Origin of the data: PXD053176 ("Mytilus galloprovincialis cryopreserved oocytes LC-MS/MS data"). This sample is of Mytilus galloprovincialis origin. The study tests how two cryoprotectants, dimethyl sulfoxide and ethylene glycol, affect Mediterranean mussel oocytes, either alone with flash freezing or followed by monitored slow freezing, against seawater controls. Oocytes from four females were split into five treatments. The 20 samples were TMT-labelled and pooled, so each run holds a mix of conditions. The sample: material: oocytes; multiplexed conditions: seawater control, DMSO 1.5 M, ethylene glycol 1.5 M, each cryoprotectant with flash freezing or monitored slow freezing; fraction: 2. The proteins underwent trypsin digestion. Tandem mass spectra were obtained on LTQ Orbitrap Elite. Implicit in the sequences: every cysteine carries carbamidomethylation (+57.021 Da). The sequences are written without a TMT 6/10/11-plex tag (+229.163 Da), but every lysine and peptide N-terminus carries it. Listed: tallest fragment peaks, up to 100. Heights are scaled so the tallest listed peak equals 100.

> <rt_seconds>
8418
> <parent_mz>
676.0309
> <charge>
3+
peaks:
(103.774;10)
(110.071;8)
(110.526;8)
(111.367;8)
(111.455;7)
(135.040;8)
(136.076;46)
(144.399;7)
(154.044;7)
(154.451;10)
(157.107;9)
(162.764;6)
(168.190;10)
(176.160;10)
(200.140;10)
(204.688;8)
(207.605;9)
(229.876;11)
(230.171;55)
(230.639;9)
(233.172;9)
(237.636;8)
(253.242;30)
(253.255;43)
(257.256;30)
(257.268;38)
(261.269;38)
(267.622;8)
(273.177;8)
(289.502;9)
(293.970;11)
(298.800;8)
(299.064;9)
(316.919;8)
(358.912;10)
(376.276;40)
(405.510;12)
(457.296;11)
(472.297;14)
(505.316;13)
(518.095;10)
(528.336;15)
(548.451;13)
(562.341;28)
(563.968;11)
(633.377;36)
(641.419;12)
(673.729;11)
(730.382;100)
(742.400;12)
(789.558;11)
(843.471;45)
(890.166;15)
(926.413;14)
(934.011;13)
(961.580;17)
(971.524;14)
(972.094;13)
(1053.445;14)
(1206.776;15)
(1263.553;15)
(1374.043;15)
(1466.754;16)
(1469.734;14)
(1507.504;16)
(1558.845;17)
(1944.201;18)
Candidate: IEEELAGSATYAGEK
Probability: 99%
Modifications: only the fixed ones
Calculated monoisotopic mass: 2025.0672 Da
Share of listed intensity explained: 34%
Cleavages seen: 8 of 14
Precursor neutral mass: 2025.071 Da
Peak assignments:
730.382  b_4
230.171  whole tag
136.076  Y immonium
843.471  b_5
376.276  y_1
633.377  y_4
562.341  y_3
472.297  b_2
971.524  b_7
505.316  y_2